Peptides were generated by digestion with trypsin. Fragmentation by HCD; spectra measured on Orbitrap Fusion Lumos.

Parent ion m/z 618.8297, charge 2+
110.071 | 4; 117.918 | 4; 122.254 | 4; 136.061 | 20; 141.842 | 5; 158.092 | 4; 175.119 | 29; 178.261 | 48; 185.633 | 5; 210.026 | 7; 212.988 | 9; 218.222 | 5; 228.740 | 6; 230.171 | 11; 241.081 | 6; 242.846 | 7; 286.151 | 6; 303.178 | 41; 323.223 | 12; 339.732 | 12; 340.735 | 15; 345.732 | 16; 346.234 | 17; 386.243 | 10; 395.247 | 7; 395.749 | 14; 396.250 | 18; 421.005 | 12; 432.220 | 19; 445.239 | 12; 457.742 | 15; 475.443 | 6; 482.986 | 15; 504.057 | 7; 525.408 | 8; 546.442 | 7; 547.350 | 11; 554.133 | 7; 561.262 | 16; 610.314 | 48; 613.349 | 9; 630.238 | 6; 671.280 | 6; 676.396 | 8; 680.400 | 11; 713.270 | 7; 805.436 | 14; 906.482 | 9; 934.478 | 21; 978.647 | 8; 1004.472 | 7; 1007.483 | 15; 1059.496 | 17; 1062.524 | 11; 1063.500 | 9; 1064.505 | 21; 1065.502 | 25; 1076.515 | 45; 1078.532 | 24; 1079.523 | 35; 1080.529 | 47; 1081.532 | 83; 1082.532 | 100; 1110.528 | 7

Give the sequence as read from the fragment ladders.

The precursor at m/z 618.8297, charge 2+, has a neutral mass of 1235.645 Da.

Reading the y ions from the C-terminus, with water plus a proton (19.018) as the start:
y1 175.119: +156.101 = R
y2 303.178: +128.059 = Q
y3 432.220: +129.042 = E
y4 561.262: +129.042 = E
Gap between the last y ion and the whole peptide (MH+): 675.39 = unidentified residues

The b-ion series, read from the N-terminus, with a start of 1.007 (one proton):
b2 547.350: +546.343 = perhaps K(+304.21) + N (order unknown)
b3 676.396: +129.046 = E
b4 805.436: +129.040 = E
b5 934.478: +129.042 = E
b6 1062.524: +128.046 = Q
Gap between the last b ion and the whole peptide (MH+, less water): 156.12 = R

Result: <546.343>EEEQR, incomplete where a mass is shown.

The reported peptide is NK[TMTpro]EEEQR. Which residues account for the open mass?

NK[TMTpro] weighs 546.345, for the gap of 546.343.
Total: 1235.643 Da calculated, 1235.645 Da from the precursor.

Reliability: high, 95%
Identified fragments: y1 (175.119), y2 (303.178), y3 (432.220), y4 (561.262), b2 (547.350), b3 (676.396), b4 (805.436), b5 (934.478), b6 (1062.524), y1-17 (158.092), y2-17 (286.151), a5 (906.482), prec-17(2+) (610.314)